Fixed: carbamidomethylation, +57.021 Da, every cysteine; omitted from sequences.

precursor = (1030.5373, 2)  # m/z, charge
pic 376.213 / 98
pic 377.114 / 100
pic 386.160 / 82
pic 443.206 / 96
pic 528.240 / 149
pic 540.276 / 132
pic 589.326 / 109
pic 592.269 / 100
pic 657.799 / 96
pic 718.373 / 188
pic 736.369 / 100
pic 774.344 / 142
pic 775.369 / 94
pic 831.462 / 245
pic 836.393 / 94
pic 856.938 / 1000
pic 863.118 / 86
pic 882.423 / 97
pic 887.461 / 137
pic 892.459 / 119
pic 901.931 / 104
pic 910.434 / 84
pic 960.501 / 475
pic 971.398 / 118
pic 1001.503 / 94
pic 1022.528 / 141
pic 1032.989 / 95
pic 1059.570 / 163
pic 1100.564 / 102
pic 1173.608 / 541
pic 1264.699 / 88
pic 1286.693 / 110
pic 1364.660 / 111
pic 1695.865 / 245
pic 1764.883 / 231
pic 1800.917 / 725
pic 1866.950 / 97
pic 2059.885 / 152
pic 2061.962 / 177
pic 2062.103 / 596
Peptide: IFSPNTNINVELENVTQK - secure
PTMs: none | Molecular formula: C90H146N24O31 | Theoretical neutral mass: 2059.0586 Da | Mass error: +0.7 ppm | Share of listed intensity explained: 47% | Bonds covered: 9 of 17 | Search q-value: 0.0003 | Protein: Fibrous sheath-interacting protein 2 (Fsip2, A2ARZ3) | Position in protein: 4331-4348 | Precursor neutral mass: 2059.060 Da
Assignments: {"y3": 376.213, "internal PNTNI": 540.276, "y5": 589.326, "y6": 718.373, "y7": 831.462, "y15^2": 856.938, "b8": 887.461, "y8": 960.501, "b9": 1001.503, "y9": 1059.570, "b10": 1100.564, "y10": 1173.608, "y11": 1286.693, "y15-NH3": 1695.865}

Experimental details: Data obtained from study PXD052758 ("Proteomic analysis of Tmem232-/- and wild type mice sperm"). Sample source (organism): Mus musculus. Sample conditions: material: sperm from caudal epididymis; time: 8 weeks old; multiplexed genotypes: Tmem232 knockout and wild type. The digesting enzyme was trypsin. The instrument used was timsTOF Pro. These are deconvoluted peaks, so an ion of higher charge, the precursor included, can appear at its 1+ m/z.